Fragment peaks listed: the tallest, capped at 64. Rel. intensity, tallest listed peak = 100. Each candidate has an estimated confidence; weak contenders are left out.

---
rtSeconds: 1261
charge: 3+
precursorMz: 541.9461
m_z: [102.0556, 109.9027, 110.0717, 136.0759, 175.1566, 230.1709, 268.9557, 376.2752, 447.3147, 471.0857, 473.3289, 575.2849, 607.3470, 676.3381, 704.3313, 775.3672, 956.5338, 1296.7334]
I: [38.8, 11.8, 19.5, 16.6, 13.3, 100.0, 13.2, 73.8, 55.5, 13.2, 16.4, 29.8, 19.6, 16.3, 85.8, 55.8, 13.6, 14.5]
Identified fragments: 376.2752 y1 +K[TMT6plex]; 447.3147 y2 +A; 607.3470 y3 +C[Carbamidomethyl]; 575.2849 b3 +[TMT6plex]-SEE; 704.3313 b4 +E; 775.3672 b5 +A; 676.3381 a4; 102.0556 imm E; 230.1709 cleaved tag
Hits:
* [TMT6plex]-SEEEALEC[Carbamidomethyl]AK[TMT6plex] (99%)
Molecular formula: C62[13C]8H116N14[15N]2O25S
Mass error: -3.9 ppm
Intensity explained: 78%
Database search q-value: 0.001
Protein's organism: Danio rerio
Precursor neutral mass: 1622.816 Da
Residues whose order the peaks leave open: S1-E3, L6-E7

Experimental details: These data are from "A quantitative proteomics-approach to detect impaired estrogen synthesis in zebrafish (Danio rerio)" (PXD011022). The sample was obtained from Danio rerio. Zebrafish were exposed for 21 days to the aromatase inhibitor fadrozole at 0, 0.1, 1 and 10 µg/L in a fish short-term reproduction assay to link aromatase inhibition with reproductive effects. Liver and gonad proteomes of each sex were quantified by TMT-6plex, with the dose groups and replicates pooled into one multiplexed run per tissue. The sample: material: liver; time: 21 days exposure. The proteins had been digested by trypsin. Spectrometer: Q Exactive.